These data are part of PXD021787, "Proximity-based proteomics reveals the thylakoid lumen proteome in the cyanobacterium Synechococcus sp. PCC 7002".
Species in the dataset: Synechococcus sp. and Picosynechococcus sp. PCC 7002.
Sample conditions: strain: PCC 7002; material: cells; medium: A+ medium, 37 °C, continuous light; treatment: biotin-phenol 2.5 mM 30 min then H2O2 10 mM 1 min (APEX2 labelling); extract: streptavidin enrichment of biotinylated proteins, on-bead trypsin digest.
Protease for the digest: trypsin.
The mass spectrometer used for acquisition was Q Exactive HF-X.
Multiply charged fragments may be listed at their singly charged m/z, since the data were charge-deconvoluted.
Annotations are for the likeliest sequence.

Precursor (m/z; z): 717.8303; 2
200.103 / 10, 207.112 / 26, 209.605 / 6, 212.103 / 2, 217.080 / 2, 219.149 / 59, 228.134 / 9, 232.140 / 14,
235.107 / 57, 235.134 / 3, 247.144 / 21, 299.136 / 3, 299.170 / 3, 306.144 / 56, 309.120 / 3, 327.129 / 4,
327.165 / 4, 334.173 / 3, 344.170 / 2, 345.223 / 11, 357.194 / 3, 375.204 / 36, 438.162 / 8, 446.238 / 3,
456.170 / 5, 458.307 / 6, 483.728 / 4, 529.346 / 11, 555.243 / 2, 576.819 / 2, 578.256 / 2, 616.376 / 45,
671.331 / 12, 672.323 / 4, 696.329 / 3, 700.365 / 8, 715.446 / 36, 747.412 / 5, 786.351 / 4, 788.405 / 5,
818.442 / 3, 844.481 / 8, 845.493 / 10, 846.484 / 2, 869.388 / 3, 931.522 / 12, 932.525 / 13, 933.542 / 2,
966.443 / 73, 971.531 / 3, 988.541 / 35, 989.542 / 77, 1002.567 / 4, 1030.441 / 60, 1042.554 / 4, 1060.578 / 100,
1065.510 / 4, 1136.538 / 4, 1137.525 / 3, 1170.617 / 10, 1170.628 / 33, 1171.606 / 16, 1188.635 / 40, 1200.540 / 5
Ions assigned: 671.33 (y4), 786.35 (y5 +D), 1030.44 (y7 +PM[Oxidation]), 1200.54 (y9 +AV), 235.11 (b2 +AY), 306.14 (b3 +A), 344.17 (y2-NH3), 869.39 (y6-CH4SO), 966.44 (y7-CH4SO), 1065.51 (y8-CH4SO), 207.11 (a2), 334.17 (int YAV)
Peptide: AYAVPM[Oxidation]DFYWR (near certain, 98%)
Elemental formula: C69H91N15O17S
Calculated mass: 1433.6438 Da
Precursor mass error: +1.6 ppm
From protein: CO2 hydration protein (L3556_11740, A0ABT6F194)
Position in protein: 49-59
Precursor neutral mass: 1433.646 Da